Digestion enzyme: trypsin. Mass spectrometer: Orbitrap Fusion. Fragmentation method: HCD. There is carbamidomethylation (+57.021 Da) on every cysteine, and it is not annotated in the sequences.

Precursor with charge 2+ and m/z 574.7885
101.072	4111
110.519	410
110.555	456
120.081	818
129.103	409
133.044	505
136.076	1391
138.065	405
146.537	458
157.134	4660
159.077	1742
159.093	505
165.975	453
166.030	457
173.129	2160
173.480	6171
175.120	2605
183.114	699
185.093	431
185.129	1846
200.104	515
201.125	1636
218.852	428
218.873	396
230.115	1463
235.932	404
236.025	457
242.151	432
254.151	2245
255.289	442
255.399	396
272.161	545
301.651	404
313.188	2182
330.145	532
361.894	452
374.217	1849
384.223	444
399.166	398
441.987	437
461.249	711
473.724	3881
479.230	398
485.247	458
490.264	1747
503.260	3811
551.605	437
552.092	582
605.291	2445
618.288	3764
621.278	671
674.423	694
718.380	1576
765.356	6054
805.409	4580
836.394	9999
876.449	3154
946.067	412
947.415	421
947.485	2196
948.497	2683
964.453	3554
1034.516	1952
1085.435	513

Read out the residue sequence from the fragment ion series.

Precursor neutral mass is 1147.562 Da (m/z 574.7885, charge state 2+).

We read the y series from the C-terminus, starting from water plus a proton (19.018):
y1 175.120: +156.102 = R
y3 374.217: +199.097 = maybe A + Q; order not shown
y4 503.260: +129.043 = E
y5 618.288: +115.028 = D
y6 765.356: +147.068 = F
y7 836.394: +71.038 = A
y8 964.453: +128.059 = Q
Difference between MH+ and the last y ion: 184.12 = maybe A + L/I; order not shown

Beginning at a proton (1.007), read the b ions from the N-terminus:
b2 185.129: +184.122 = maybe A + L/I; order not shown
b3 313.188: +128.059 = Q
b4 384.223: +71.035 = A

Together the steps give (184.122 Da)QAFDE(199.097 Da)R, with each open stretch written as its mass.

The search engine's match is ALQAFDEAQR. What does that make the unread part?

184.122 Da is AL, whose residues add up to 184.121.
199.097 Da is AQ, whose residues add up to 199.096.
Peptide mass: 1147.562 Da (calculated).

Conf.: 99%
Assignments:
- 101.072: imm(Q)
- 120.081: imm(F)
- 157.134: a(2)
- 175.120: y(1)
- 185.129: b(2)
- 200.104: int(QA)
- 242.151: int(LQ)
- 313.188: b(3)
- 374.217: y(3)
- 384.223: b(4)
- 473.724: y(8)-18^2
- 485.247: y(4)-18
- 503.260: y(4)
- 618.288: y(5)
- 765.356: y(6)
- 836.394: y(7)
- 964.453: y(8)
Further peaks fit a co-eluting peptide: LSAASLDVSER (2+, m/z 574.30): b(2) 201.125, b(3) 272.161, y(4) 490.264, y(5) 605.291, y(6) 718.380, y(7) 805.409, y(8) 876.449, y(9) 947.485, y(10) 1034.516